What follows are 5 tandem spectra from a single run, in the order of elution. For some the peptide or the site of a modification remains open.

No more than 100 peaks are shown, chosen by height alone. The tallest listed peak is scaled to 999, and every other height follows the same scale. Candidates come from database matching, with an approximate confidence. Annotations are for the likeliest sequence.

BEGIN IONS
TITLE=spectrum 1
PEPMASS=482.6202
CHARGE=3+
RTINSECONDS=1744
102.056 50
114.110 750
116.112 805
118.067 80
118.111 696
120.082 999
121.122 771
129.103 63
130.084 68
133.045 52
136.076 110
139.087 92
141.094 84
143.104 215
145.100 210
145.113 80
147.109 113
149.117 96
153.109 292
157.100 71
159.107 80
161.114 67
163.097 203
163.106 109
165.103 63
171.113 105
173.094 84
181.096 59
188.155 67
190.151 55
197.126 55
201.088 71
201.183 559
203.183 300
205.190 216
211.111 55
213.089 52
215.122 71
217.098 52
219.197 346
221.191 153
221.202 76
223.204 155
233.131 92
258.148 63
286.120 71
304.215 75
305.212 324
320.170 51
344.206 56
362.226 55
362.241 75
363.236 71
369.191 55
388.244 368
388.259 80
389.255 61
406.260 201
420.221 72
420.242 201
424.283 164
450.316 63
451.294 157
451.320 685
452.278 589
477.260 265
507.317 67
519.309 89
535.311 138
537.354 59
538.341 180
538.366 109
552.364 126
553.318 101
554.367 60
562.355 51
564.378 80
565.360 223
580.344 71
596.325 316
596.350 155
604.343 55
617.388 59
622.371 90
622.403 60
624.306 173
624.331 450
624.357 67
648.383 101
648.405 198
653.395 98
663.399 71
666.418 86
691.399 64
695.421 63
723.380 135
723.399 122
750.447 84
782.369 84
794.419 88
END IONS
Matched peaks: 451.320 y1; 420.242 b1; 477.260 b2; 624.331 b3; 723.399 b4; 305.212 whole tag; 114.110 reporter ion; 116.112 reporter ion; 118.111 reporter ion; 121.122 reporter ion
Proposed sequence: (itraq8)-DGFVALSK(itraq8) with an M+1 precursor (very low, 35%); alternatively (itraq8)-DFRGNTK(itraq8) (very low, 35%); alternatively something else (very low, 30%)
The evidence is split between these peptides.

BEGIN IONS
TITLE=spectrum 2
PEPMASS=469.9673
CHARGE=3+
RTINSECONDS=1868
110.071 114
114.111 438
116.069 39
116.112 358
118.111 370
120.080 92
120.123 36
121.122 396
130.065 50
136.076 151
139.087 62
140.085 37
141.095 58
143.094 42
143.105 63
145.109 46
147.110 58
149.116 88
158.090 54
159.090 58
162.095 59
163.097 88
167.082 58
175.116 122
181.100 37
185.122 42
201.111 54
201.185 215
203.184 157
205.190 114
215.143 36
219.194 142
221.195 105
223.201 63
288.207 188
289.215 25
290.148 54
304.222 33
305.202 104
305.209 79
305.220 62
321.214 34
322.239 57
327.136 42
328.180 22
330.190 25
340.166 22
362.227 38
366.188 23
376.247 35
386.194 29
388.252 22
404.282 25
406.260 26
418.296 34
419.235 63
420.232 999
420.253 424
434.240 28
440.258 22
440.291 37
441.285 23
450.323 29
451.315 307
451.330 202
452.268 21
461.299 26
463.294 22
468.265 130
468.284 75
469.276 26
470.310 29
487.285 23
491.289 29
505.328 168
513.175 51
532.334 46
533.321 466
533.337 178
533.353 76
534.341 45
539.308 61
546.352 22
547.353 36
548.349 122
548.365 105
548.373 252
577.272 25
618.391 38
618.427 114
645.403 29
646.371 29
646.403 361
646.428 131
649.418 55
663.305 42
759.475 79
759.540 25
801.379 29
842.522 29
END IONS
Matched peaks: 451.315 y1; 548.373 y2; 649.418 y3; 420.232 b1; 533.321 b2; 646.403 b3; 759.475 b4; 842.522 b5-H2O; 505.328 a2; 305.209 whole tag; 114.111 reporter ion; 116.112 reporter ion; 118.111 reporter ion; 120.123 reporter ion; 121.122 reporter ion
Proposed sequence: (itraq8)-DLILTPK(itraq8) (low, 45%); alternatively (itraq8)-DLLLTPK(itraq8) (very low, 35%); alternatively something else (very low, 20%)
These differ only by I and L, which have the same mass.

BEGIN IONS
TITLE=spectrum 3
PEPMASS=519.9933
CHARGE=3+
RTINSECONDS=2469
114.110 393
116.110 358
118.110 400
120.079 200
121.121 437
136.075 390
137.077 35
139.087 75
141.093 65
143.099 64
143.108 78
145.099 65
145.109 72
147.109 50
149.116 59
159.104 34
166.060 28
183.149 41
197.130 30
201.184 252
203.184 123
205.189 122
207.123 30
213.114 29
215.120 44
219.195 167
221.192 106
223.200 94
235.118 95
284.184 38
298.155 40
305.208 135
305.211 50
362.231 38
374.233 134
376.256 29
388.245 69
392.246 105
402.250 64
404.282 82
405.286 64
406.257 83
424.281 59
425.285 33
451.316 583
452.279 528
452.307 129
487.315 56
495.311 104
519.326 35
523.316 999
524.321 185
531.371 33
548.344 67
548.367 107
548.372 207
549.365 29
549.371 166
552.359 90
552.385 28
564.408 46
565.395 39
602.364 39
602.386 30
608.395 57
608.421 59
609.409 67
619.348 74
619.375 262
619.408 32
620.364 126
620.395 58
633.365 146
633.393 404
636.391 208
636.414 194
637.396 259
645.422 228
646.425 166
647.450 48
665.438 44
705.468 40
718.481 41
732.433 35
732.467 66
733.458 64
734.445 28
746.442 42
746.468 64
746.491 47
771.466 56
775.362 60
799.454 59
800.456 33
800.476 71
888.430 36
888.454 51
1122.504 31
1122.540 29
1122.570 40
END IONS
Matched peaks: 451.316 y1; 548.372 y2; 645.422 y3; 452.279 b1; 523.316 b2; 636.391 b3; 799.454 b4; 424.281 a1; 771.466 a4; 136.075 imm(Y); 305.211 whole tag; 114.110 reporter ion; 116.110 reporter ion; 118.110 reporter ion; 121.121 reporter ion; 425.285 a1 M+1; 524.321 b2 M+1; 549.371 y2 M+1; 637.396 b3 M+1; 646.425 y3 M+1; 800.456 b4 M+1
Proposed sequence: (itraq8)-FAIYLPPK(itraq8) with an M+1 precursor (fairly high, 85%); alternatively something else (very low, 15%)
PTMs: an iTRAQ 8-plex tag on the N-terminus and an iTRAQ 8-plex tag on K8
Formula: C63[13C]14H121N15[15N]2O16

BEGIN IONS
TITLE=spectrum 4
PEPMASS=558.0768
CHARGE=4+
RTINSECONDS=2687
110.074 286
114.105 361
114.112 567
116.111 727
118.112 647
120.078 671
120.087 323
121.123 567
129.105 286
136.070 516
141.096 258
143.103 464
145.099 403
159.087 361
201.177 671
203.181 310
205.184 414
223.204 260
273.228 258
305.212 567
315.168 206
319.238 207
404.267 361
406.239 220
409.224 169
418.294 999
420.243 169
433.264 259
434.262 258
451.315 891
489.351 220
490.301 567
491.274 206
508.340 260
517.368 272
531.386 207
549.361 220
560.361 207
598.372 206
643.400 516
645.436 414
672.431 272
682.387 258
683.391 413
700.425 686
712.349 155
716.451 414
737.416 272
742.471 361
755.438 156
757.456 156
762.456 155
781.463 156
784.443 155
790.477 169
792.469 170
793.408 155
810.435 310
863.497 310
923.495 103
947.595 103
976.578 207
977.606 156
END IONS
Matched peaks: 451.315 y1; 508.340 y2; 433.264 b1; 490.301 b2; 700.425 b4; 863.497 b5; 976.578 b6; 683.391 b4-NH3; 672.431 a4; 305.212 whole tag; 114.105 reporter ion; 114.112 reporter ion; 116.111 reporter ion; 118.112 reporter ion
Proposed sequence: (itraq8)-QGPLYLLQQQTFGK(itraq8) (fairly high, 85%); alternatively something else (very low, 15%)
PTMs: an iTRAQ 8-plex tag on the N-terminus and an iTRAQ 8-plex tag on K14
Formula: C89[13C]14H165N25[15N]2O27
Precursor error: +0.1 ppm
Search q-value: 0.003
Protein match: Docking protein 2 (DOK2, A0ABI7ZBY6)
Position in protein: 8-21

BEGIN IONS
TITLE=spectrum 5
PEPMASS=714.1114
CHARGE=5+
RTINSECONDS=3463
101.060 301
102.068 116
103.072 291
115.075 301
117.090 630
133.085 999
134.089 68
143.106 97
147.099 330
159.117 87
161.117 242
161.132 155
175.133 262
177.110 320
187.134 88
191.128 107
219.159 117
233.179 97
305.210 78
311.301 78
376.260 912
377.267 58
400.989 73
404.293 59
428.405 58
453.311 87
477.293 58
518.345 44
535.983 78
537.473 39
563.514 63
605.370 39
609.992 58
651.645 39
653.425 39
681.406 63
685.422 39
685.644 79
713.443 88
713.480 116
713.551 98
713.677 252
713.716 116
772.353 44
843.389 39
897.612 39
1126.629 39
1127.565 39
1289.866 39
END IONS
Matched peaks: nothing assigned
Proposed sequence: not identified

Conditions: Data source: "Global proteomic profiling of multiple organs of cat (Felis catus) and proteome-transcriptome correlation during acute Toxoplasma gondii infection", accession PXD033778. The sample was obtained from Felis catus. Sample conditions: time: 7 days post-infection. enzyme=trypsin. Recorded on TripleTOF 5600.